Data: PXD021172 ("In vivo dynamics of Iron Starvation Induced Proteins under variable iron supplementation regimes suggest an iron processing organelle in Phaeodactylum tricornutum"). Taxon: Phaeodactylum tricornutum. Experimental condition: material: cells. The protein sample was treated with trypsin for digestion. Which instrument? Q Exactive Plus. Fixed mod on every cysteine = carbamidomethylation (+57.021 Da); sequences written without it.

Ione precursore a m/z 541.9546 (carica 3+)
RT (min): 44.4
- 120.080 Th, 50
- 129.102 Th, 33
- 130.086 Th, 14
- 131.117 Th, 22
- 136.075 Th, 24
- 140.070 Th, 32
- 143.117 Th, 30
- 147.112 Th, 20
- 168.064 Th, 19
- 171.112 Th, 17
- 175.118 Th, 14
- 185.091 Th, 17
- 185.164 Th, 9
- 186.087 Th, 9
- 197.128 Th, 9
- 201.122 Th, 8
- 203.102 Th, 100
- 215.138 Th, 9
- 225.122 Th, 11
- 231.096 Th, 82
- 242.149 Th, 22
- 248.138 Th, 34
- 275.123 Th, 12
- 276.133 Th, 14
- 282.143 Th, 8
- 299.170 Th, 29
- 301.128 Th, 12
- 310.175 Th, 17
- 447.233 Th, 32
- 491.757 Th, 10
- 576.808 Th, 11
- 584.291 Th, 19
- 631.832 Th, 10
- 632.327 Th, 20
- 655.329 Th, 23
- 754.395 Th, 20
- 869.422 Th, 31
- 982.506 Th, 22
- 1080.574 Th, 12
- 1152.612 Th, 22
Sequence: TELQGLLDVAHHYK (0.99)
Modified residues: none; Formula: C73H114N20O22; Precursor mass error: +0.2 ppm; Share of listed intensity explained: 71%; Bonds covered: 10 of 13; Source protein: ornithine carbamoyltransferase (PHATRDRAFT_30514, B7GBF1); Protein's organism: Phaeodactylum tricornutum
Ions assigned: 147.112 y1; 310.175 y2; 447.233 y3; 584.291 y4; 655.329 y5; 754.395 y6; 869.422 y7; 982.506 y8; 491.757 y8^2; 1152.612 y10; 576.808 y10^2; 231.096 b2; 129.102 y1-18; 130.086 y1-17; 631.832 y11-18^2; 632.327 y11-17^2; 203.102 a2; 143.117 internal GL-28; 171.112 internal GL; 186.087 internal QG; 242.149 internal LQ; 275.123 internal HH; 299.170 internal LQG; 301.128 internal HY; 136.075 Y immonium